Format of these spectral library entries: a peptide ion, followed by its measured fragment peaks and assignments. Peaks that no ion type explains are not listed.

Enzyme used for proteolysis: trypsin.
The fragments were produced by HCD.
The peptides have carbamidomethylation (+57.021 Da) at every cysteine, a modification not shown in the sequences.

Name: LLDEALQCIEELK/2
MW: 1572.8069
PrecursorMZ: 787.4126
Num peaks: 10
129.102 733 y1-H2O
130.086 257 y1-NH3
147.113 387 y1
199.180 999 a2
227.175 299 b2
260.197 234 y2
342.203 188 b3
518.282 200 y4
791.398 192 y6
902.434 159 y7-NH3
Conf.: 99%